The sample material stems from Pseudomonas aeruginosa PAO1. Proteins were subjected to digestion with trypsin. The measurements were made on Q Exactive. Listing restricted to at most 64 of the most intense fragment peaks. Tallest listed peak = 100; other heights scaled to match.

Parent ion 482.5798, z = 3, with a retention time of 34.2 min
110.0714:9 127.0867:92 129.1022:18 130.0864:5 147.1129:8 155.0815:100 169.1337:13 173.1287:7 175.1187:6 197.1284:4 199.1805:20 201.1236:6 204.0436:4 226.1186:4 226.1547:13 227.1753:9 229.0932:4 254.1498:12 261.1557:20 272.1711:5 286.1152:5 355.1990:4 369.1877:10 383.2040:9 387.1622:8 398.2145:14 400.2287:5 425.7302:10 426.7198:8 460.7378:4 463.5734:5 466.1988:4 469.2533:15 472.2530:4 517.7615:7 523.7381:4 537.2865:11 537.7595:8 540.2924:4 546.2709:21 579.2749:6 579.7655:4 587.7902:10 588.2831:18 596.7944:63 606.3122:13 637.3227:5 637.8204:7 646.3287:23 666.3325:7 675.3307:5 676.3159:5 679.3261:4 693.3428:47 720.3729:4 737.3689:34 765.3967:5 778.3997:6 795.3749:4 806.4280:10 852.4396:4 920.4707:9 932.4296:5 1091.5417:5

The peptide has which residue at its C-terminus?
Lysine [K].

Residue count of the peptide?
Residue count: 14.

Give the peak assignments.
147.1129 [y1], 261.1557 [y2], 398.2145 [y3], 469.2533 [y4], 606.3122 [y5], 693.3428 [y6], 806.4280 [y7], 920.4707 [y8], 460.7378 [y8²⁺], 517.7615 [y9²⁺], 1091.5417 [y10], 546.2709 [y10²⁺], 596.7944 [y11²⁺], 646.3287 [y12²⁺], 463.5734 [y13³⁺], 155.0815 [b2], 254.1498 [b3], 355.1990 [b4], 129.1022 [y1-H2O], 130.0864 [y1-NH3], 675.3307 [y6-H2O], 676.3159 [y6-NH3], 537.7595 [y10-NH3²⁺], 587.7902 [y11-H2O²⁺], 588.2831 [y11-NH3²⁺], 637.3227 [y12-H2O²⁺], 637.8204 [y12-NH3²⁺], 127.0867 [a2], 226.1547 [a3], 169.1337 [int(PV-CO)], 173.1287 [int(VT-CO)], 197.1284 [int(PV)], 201.1236 [int(VT)], 229.0932 [int(NN)], 286.1152 [int(GNN)], 387.1622 [int(TGNN)], 110.0714 [immonium H]

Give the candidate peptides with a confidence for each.
GPVTGNNISHAHNK (99%)